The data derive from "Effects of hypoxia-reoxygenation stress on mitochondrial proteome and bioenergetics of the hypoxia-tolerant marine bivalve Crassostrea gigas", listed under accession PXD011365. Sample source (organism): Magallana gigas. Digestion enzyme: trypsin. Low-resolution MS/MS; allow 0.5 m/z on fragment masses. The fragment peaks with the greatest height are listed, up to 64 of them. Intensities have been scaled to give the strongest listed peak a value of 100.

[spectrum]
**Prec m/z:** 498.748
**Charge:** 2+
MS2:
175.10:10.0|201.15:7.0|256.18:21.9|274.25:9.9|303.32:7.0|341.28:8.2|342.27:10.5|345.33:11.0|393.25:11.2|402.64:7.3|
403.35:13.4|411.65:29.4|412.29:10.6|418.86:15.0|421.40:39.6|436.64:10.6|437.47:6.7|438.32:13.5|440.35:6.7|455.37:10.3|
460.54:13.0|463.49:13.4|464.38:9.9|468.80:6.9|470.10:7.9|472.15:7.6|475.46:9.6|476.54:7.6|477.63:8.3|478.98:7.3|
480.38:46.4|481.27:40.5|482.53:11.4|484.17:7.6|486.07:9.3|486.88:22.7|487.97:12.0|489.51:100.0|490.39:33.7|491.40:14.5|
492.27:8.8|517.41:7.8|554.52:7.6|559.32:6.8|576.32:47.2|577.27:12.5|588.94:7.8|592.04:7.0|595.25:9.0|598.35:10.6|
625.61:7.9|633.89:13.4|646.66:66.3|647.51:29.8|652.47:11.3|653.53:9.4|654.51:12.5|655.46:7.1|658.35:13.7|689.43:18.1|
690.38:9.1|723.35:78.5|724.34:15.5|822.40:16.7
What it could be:
#1 SSVFSWQR	99%
Chemical formula: C45H65N13O13; Bond coverage: 4 of 7; Neutral mass: 995.481 Da
Peak labels:
ion	m/z
y2	303.32
y4	576.32
y5	723.35
y7++	455.37
b3	274.25
b4	421.40
y4-NH3	559.32
b3-H2O	256.18
a4	393.25
b2 or y1	175.10
b7 or y6	822.40
prec-H2O++	489.51
y4 isotope	577.27
y5 isotope	724.34